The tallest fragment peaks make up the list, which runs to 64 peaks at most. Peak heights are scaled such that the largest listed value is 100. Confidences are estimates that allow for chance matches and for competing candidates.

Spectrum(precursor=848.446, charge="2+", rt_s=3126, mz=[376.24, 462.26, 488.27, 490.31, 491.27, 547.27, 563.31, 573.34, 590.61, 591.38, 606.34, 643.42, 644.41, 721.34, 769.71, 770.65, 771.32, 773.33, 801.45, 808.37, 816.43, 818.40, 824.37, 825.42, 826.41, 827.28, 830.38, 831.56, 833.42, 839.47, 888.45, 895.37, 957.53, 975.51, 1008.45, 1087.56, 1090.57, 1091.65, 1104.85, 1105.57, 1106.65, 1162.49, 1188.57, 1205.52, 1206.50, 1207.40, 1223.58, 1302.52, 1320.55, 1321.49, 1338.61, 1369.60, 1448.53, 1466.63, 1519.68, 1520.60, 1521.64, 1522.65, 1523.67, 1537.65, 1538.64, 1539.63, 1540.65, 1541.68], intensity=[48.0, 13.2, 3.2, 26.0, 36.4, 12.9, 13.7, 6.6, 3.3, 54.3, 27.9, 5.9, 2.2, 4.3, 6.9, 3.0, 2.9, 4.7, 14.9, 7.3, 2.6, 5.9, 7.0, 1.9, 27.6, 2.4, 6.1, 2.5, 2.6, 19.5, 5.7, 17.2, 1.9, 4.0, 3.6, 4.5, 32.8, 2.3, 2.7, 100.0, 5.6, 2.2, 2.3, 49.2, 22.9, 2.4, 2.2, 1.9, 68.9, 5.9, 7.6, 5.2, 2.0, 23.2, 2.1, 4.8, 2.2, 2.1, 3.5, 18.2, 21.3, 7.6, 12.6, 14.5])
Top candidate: (+229.16)-PYTPISSDDDK(+229.16)
Chance of being right: 99%
Runners-up: none
Backbone bonds with an ion: 10 of 10; Protein match: NADH-cytochrome b5 reductase 3 (CYB5R3, P00387); Protein positions: 93-103
Peak annotations:
376.24  y1
462.26  a2
490.31  b2
491.27  y2
563.31  a3
573.34  b3-H2O
591.38  b3
606.34  y3
721.34  y4
801.45  b5
808.37  y5
839.47  prec-H2O²⁺
888.45  b6
895.37  y6
957.53  b7-H2O
975.51  b7
1008.45  y7
1087.56  y8-H2O
1090.57  b8
1091.65  b8 isotope
1105.57  y8
1106.65  y8 isotope
1205.52  b9
1302.52  b10-H2O
1320.55  b10
1321.49  b10 isotope
1369.60  y10

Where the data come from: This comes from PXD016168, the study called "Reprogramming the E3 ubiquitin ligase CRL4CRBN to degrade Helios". Taxon: Homo sapiens. Experimental condition: run type: fraction series; strain: Jurkat; material: cells; health: T-cell acute lymphoblastic leukemia cell line; time: 4 hours; tmt channels: vehicle (DMSO) x3, ALV1 1 µM, ALV2 1 µM; fraction: 5. Digestion: trypsin. Which instrument and fragmentation? Orbitrap Fusion Lumos and CID. Expect fragment mass errors of up to 0.5 m/z.